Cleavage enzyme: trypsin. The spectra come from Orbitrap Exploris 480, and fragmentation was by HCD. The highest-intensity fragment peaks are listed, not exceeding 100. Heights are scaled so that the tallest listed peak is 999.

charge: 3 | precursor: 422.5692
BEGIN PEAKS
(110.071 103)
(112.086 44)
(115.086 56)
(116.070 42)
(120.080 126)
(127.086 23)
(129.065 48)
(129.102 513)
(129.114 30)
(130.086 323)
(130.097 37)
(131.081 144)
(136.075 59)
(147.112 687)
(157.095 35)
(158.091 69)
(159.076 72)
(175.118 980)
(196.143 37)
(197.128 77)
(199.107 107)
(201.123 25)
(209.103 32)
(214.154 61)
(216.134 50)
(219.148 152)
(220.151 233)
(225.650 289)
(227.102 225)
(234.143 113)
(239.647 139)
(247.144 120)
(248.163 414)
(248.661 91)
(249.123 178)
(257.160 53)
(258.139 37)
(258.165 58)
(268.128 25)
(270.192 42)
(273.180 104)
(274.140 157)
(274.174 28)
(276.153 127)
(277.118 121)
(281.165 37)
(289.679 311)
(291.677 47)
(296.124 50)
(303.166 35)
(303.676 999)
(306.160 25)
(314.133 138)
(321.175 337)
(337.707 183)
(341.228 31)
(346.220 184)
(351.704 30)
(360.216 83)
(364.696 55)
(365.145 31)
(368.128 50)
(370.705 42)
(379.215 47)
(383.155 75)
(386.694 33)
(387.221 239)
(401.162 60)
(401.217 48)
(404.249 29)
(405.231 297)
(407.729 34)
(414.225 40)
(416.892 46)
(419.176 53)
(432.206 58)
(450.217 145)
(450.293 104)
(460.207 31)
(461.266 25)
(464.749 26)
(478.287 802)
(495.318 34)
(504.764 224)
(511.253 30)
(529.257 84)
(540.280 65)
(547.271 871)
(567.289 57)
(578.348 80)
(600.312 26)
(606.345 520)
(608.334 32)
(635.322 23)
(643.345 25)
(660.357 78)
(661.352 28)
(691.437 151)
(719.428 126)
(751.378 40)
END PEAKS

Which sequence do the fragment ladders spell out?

The precursor ion (m/z 422.5692, charge 3+) has a neutral mass of 1264.686 Da.

y ions in order from the C-terminus, measured from water plus a proton (19.018):
y1 147.112: +128.094 = K
y2 234.143: +87.031 = S
y3 321.175: +87.032 = S
y4 450.217: +129.042 = E
y5 547.271: +97.054 = P
y6 660.357: +113.086 = L/I
MH+ minus the last y ion: 605.34 = residues left unassigned

Reading from the N-terminal end, the b series starts at a proton (1.007):
b2 270.192: +269.185 = tentatively L/I + R, order unknown
b3 341.228: +71.036 = A
b4 478.287: +137.059 = H
b5 606.345: +128.058 = Q
b6 719.428: +113.083 = L/I

These steps get as far as [gap 269.185]AHQLPESSK, leaving the gaps open. L = Leu or Ile.

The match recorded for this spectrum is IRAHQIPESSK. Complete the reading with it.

269.185: IR, 269.185 by calculation
The peptide's calculated mass is 1264.689 Da.

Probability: 99%
Peak labels:
| m/z | ion |
|---|---|
| 147.112 | y1 +K |
| 234.143 | y2 +S |
| 321.175 | y3 +S |
| 450.217 | y4 +E |
| 547.271 | y5 +P |
| 274.140 | y5^2+ |
| 660.357 | y6 +I |
| 270.192 | b2 +IR |
| 341.228 | b3 +A |
| 478.287 | b4 +H |
| 239.647 | b4^2+ |
| 606.345 | b5 +Q |
| 303.676 | b5^2+ |
| 719.428 | b6 +I |
| 360.216 | b6^2+ |
| 129.102 | y1-H2O |
| 130.086 | y1-NH3 |
| 216.134 | y2-H2O |
| 303.166 | y3-H2O |
| 432.206 | y4-H2O |
| 529.257 | y5-H2O |
| 127.086 | b2-NH3^2+ |
| 351.704 | b6-NH3^2+ |
| 464.749 | b8-NH3^2+ |
| 450.293 | a4 |
| 578.348 | a5 |
| 691.437 | a6 |
| 416.892 | p-NH3^3+ |
| 199.107 | internal PE-CO |
| 209.103 | internal AH |
| 227.102 | internal PE |
| 296.124 | internal PES-H2O |
| 314.133 | internal PES |
| 110.071 | Imm-H |
| 112.086 | Imm-R-NH3 |
| 129.114 | Imm-R |